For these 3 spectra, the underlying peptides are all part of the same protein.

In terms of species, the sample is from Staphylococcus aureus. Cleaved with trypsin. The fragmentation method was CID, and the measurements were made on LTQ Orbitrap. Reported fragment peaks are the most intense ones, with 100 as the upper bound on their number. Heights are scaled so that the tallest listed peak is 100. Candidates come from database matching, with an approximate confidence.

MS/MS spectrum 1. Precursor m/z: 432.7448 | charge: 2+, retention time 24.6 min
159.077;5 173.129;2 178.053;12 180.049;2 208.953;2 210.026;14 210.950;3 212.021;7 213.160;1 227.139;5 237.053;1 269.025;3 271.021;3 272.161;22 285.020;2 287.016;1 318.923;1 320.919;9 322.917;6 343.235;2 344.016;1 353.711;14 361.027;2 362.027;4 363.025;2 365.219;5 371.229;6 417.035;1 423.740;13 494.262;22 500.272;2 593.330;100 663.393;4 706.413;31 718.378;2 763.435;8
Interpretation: TGIVEFAK
Confidence: 99%
Labelled peaks: 365.22 [y3], 494.26 [y4], 593.33 [y5], 706.41 [y6], 353.71 [y6++], 763.44 [y7], 159.08 [b2], 272.16 [b3], 371.23 [b4], 500.27 [b5], 718.38 [b7], 343.24 [a4], 423.74 [precursor-H2O++], 213.16 [internal IV]

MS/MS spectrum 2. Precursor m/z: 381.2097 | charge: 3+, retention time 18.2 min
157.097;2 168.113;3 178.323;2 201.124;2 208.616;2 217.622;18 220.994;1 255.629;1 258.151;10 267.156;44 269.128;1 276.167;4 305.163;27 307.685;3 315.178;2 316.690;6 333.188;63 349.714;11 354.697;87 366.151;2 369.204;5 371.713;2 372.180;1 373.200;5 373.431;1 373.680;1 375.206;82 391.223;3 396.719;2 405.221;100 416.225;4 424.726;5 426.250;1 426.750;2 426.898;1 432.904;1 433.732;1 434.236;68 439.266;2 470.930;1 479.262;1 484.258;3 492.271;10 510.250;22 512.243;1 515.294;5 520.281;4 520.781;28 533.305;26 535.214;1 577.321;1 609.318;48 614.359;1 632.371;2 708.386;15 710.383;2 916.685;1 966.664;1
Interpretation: HGIAMVVTGTR
Confidence: 99%
Labelled peaks: 276.17 [y2], 333.19 [y3], 434.24 [y4], 217.62 [y4++], 533.31 [y5], 267.16 [y5++], 632.37 [y6], 316.69 [y6++], 510.25 [b5], 255.63 [b5++], 609.32 [b6], 305.16 [b6++], 708.39 [b7], 354.70 [b7++], 405.22 [b8++], 433.73 [b9++], 484.26 [b10++], 315.18 [y3-H2O], 416.23 [y4-H2O], 208.62 [y4-H2O++], 515.29 [y5-H2O], 258.15 [y5-H2O++], 614.36 [y6-H2O], 307.69 [y6-H2O++], 424.73 [b9-H2O++], 375.21 [precursor-H2O+++], 201.12 [internal VT]

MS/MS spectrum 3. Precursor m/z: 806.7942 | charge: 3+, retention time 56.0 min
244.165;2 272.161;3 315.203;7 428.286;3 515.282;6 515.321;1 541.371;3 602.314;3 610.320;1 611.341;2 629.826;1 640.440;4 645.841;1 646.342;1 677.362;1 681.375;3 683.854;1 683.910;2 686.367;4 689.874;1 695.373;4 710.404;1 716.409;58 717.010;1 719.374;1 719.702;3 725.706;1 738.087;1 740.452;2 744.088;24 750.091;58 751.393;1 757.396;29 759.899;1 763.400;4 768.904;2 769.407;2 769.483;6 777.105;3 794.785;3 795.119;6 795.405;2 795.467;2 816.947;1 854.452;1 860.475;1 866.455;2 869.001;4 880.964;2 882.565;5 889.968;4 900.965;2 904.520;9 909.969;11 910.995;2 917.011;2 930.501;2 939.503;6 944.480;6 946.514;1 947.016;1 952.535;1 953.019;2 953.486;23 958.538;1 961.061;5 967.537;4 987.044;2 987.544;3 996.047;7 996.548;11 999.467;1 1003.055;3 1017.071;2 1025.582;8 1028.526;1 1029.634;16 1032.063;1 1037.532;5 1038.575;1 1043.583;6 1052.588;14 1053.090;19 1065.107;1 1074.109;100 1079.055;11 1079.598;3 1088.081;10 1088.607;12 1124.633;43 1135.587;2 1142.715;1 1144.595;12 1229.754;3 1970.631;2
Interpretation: AVTPELAEQLHSIFLEVIIAPK
Confidence: 99%
Labelled peaks: 244.17 [y2], 315.20 [y3], 428.29 [y4], 541.37 [y5], 640.44 [y6], 769.48 [y7], 882.57 [y8], 1029.63 [y9], 515.32 [y9++], 1142.72 [y10], 1229.75 [y11], 683.91 [y12++], 740.45 [y13++], 869.00 [y15++], 904.52 [y16++], 961.06 [y17++], 1025.58 [y18++], 1074.11 [y19++], 716.41 [y19+++], 1124.63 [y20++], 750.09 [y20+++], 272.16 [b3], 611.34 [b6], 695.37 [b13++], 768.90 [b14++], 889.97 [b16++], 939.50 [b17++], 996.05 [b18++], 1052.59 [b19++], 795.47 [y14-H2O++], 1017.07 [y18-NH3++], 1065.11 [y19-H2O++], 629.83 [b12-H2O++], 686.37 [b13-H2O++], 759.90 [b14-H2O++], 880.96 [b16-H2O++], 930.50 [b17-H2O++], 987.04 [b18-H2O++], 1043.58 [b19-H2O++], 1079.60 [b20-NH3++], 769.41 [b14++ iso1], 987.54 [b18-H2O++ iso1], 996.55 [b18++ iso1], 1053.09 [b19++ iso1]

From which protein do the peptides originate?
Bifunctional purine biosynthesis protein PurH (purH, P67543).

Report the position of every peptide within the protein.
TGIVEFAK (12-19), AVTPELAEQLHSIFLEVIIAPK (293-314), HGIAMVVTGTR (478-488).

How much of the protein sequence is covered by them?
They cover 41 of 492 residues (8%).